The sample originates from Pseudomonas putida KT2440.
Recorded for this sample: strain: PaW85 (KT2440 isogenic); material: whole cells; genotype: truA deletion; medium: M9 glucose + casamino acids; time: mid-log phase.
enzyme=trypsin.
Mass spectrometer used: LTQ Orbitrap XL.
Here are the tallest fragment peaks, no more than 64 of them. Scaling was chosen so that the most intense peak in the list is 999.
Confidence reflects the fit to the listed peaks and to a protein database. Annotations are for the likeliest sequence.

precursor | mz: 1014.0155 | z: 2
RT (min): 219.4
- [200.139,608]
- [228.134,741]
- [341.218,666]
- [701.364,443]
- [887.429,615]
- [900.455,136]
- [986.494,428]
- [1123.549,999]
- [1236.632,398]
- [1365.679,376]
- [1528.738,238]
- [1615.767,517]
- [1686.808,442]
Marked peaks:
701.364 → y5
887.429 → y7
986.494 → y8
1123.549 → y9
1236.632 → y10
1365.679 → y11
1528.738 → y12
1615.767 → y13
1686.808 → y14
900.455 → y15^2+
228.134 → b2
341.218 → b3
200.139 → a2
Call: NLLASYEIHVADYYLSR
Estimated probability: 99%
Theoretical neutral mass: 2026.0160 Da
Precursor error: +0.2 ppm
Intensity explained: 100%
Bonds covered: 10 of 16
Protein's organism: Pseudomonas putida
Neutral mass: 2026.016 Da
Order not shown by the fragments: N1-L2, A11-D12, Y13-R17